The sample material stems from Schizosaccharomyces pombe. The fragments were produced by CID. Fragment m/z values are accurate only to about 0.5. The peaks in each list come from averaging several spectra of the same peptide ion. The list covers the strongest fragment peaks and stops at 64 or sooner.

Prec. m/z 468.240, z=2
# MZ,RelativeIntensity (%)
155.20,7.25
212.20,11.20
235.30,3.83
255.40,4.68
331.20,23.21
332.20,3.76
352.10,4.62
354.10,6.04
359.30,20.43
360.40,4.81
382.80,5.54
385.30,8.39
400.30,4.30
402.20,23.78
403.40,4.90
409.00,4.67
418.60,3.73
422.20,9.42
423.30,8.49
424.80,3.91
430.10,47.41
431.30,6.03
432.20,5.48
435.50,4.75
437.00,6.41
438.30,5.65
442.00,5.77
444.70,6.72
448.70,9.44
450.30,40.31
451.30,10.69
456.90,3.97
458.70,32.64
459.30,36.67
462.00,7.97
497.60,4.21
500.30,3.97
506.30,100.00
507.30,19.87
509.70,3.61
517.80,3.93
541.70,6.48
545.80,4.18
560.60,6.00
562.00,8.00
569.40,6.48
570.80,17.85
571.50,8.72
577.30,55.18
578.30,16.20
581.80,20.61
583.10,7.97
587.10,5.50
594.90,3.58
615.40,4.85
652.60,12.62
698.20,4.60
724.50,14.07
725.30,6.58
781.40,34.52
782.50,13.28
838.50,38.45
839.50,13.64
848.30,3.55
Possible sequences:
* PGGFAPSFR [very high]
Mods: none
From protein: Small ribosomal subunit protein eS10B (rps1002, O13614)
Position in protein: 130-138
Taxon: Schizosaccharomyces pombe
Residues the ladder does not order: P6-R9
Peak annotations: [(155.20, "b2"), (212.20, "b3"), (331.20, "a4"), (359.30, "b4"), (360.40, "b4 M+1"), (430.10, "b5"), (431.30, "b5 M+1"), (459.30, "precursor-H2O 2+"), (506.30, "y4"), (507.30, "y4 M+1"), (577.30, "y5"), (578.30, "y5 M+1"), (724.50, "y6"), (781.40, "y7"), (782.50, "y7 M+1"), (838.50, "y8"), (839.50, "y8 M+1")]